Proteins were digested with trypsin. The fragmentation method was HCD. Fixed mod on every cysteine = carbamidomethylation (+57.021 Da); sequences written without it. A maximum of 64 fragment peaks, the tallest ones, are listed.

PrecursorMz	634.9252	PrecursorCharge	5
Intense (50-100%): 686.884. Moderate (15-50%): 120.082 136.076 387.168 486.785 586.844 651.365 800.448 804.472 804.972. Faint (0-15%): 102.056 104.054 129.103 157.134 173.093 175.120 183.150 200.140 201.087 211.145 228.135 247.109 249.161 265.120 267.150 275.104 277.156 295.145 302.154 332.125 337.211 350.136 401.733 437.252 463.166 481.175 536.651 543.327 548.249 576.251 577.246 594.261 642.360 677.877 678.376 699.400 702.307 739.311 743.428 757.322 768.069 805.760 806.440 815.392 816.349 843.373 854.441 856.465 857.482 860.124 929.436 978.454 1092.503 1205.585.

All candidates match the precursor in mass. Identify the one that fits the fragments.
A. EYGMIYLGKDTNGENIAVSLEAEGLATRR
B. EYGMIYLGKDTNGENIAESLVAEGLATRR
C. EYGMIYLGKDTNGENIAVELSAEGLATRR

B

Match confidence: near certain, 99%
Assigned peaks: y13++ (686.884); y12++ (651.365); y11++ (586.844); immonium Y (136.076); y15++ (800.448); y9++ (486.785); b4-H2O (463.166); y14++ (743.428); a2 (265.120); b5-H2O (576.251); y8++ (437.252); a1 (102.056); y10++ (543.327); IY-CO internal (249.161); b2-H2O (275.104); NI-CO internal (200.140); b3 (350.136); y12-H2O++ (642.360); b3-H2O (332.125); b5 (594.261); b6-H2O (739.311); IY internal (277.156); b4 (481.175); y1 (175.120); b6 (757.322); y8-NH3 (856.465); y6++ (337.211); AE internal (201.087); y13-NH3++ (678.376); y13-H2O++ (677.877); AT internal (173.093); NI internal (228.135); GMI internal (302.154); y7++ (401.733); immonium M (104.054)